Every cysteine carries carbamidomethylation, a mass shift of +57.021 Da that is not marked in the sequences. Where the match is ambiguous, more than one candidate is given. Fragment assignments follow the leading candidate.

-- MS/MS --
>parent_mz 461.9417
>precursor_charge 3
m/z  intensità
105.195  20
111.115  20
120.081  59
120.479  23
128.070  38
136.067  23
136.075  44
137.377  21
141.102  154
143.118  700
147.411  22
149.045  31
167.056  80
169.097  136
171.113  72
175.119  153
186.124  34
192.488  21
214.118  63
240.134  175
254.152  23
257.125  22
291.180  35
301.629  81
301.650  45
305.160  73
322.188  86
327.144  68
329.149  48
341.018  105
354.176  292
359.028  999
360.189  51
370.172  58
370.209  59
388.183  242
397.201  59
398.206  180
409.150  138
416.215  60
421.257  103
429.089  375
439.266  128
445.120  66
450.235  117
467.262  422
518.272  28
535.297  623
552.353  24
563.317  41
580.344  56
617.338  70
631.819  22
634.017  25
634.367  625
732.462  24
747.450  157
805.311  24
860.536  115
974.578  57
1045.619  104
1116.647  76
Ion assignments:
175.12  y1 +R
322.19  y2 +F
421.26  y3 +V
535.30  y4 +N
634.37  y5 +V
747.45  y6 +L
860.54  y7 +L
974.58  y8 +N
1045.62  y9 +A
1116.65  y10 +A
171.11  b2 +GI
305.16  y2-17
518.27  y4-17
617.34  y5-17
143.12  a2
240.13  internal PAA
257.13  internal AAN
354.18  internal PAAN
370.21  internal AANL
467.26  internal PAANL
580.34  internal PAANLL
120.08  imm. F
Hits: {"GIPAANLLVNVFR": 0.99}
Mods: none
Chemical formula: C64H106N18O16
Precursor mass error: -0.1 ppm
Matched intensity: 52%
Cleavages seen: 11 of 12
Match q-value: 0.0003
Precursor neutral mass: 1382.803 Da
Order taken from the database: G1-I2

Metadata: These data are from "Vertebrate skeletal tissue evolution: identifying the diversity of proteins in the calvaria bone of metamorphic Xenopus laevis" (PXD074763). Material from Xenopus laevis was analysed. Digestion of the proteins employed trypsin. Tandem mass spectra were obtained on Q Exactive HF-X. Where isotope peaks gave a fragment's charge, it was converted to its singly charged m/z.